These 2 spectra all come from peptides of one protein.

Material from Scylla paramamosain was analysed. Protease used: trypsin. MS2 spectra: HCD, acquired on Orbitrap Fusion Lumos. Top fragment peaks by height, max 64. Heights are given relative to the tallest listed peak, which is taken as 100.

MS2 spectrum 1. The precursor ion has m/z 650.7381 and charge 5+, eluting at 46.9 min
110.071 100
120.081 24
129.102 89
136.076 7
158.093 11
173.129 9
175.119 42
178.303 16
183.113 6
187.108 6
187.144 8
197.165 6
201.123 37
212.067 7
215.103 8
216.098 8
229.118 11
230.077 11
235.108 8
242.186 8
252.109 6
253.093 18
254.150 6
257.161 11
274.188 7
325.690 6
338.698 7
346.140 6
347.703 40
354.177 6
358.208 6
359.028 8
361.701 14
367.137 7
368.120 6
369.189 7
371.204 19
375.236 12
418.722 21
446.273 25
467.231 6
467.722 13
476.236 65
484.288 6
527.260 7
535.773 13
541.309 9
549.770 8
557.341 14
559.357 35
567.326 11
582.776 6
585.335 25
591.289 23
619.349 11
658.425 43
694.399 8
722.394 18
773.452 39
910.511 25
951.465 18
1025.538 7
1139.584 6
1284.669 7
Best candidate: VDRLTHNDFTLKIDITNNNDHDVLATVR
Match confidence: 0.99
Peak labels:
110.071  immonium H
120.081  immonium F
158.093  y1-NH3
173.129  internal TV-CO
175.119  y1
183.113  internal TV-H2O
187.108  a2
201.123  internal TV
215.103  b2
216.098  internal TN
229.118  internal ID
230.077  internal ND
242.186  internal LK
252.109  internal HN
253.093  internal DH
257.161  y2-NH3
274.188  y2
354.177  b3-NH3
358.208  y3-NH3
361.701  b6++
367.137  internal HND
368.120  internal DHD
371.204  b3
375.236  y3
418.722  b7++
446.273  y4
467.231  b8-H2O++
467.722  b8-NH3++
476.236  b8++
484.288  b4
549.770  b9++
557.341  a5
559.357  y5
567.326  b5-H2O
585.335  b5
591.289  b10-H2O++
658.425  y6
694.399  a6
722.394  b6
773.452  y7
910.511  y8
951.465  b8
1025.538  y9
1139.584  y10

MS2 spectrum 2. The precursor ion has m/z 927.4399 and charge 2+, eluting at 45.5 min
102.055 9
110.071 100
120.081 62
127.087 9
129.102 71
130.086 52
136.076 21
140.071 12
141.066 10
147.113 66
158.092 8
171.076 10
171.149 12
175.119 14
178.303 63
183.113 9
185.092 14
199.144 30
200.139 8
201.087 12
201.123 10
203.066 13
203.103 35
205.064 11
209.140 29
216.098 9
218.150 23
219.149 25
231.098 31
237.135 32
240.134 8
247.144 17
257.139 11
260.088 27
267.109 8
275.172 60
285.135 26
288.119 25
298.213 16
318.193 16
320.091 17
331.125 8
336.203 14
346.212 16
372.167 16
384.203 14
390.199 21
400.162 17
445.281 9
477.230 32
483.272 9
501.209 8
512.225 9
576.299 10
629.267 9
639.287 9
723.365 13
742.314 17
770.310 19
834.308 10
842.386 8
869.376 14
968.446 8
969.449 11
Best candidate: TEGM[Oxidation]DFHVVVFVSDGAK
Match confidence: 0.99
Peak labels:
102.055  immonium E
110.071  immonium H
120.081  immonium F
129.102  y1-H2O
130.086  y1-NH3
147.113  y1
171.149  internal VV-CO
199.144  internal VV
200.139  y2-H2O
201.123  y2-NH3
203.066  internal SD
203.103  a2
205.064  internal GM[Oxidation]
209.140  internal HV-CO
218.150  y2
219.149  internal VF-CO
231.098  b2
237.135  internal HV
247.144  internal VF
257.139  internal FH-CO
260.088  internal SDG
275.172  y3
285.135  internal FH
288.119  b3
298.213  internal VVV
320.091  internal GM[Oxidation]D
331.125  internal SDGA
336.203  internal HVV
346.212  internal VVF
384.203  internal FHV
390.199  y4
400.162  internal DFH
445.281  internal VVVF
477.230  y5
483.272  internal FHVV
576.299  y6
723.365  y7
770.310  b7-CH4SO
834.308  b7
869.376  b8-CH4SO
968.446  b9-CH4SO

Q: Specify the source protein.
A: Hemocyanin subunit 1 (A0A0U1ZVT9).

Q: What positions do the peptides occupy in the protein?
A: VDRLTHNDFTLKIDITNNNDHDVLATVR (475-502), TEGMDFHVVVFVSDGAK (598-614).

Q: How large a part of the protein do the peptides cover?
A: 45 of the 676 residues, or 7%.